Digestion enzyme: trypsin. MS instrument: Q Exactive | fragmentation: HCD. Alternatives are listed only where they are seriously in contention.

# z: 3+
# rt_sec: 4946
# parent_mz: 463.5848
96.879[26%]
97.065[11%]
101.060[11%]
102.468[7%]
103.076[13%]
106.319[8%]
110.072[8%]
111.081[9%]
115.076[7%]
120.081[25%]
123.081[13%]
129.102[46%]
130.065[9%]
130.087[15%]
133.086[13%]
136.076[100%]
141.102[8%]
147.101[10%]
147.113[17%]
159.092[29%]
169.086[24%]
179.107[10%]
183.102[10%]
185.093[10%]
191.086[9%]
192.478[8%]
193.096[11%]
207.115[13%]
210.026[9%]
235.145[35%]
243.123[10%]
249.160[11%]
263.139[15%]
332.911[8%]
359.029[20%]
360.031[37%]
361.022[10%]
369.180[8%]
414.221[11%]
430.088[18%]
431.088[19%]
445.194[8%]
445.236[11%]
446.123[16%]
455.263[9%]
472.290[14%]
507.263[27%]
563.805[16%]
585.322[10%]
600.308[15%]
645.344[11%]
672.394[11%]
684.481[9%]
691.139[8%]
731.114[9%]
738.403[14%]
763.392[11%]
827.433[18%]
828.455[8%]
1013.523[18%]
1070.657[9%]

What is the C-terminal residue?
K = lysine.

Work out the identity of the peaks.
147.113 -> y1+; 600.308 -> y5+; 827.433 -> y7+; 414.221 -> y7++; 563.805 -> y9++; 645.344 -> y10++; 263.139 -> b2+; 1013.523 -> b8+; 507.263 -> b8++; 129.102 -> y1-H2O+; 130.087 -> y1-NH3+; 445.236 -> y4-H2O+; 235.145 -> a2+; 110.072 -> immonium H; 136.076 -> immonium Y; 159.092 -> immonium W

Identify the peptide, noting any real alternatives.
VYIWNIHSTQK [0.99]

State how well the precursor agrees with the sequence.
The theoretical value, m/z 463.5822, yields a relative error of +5.6 ppm.

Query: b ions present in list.
b2 and b8.

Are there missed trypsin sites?
No, none.

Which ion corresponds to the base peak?
The m/z 136.076 peak is immonium Y, meaning the immonium ion of tyrosine.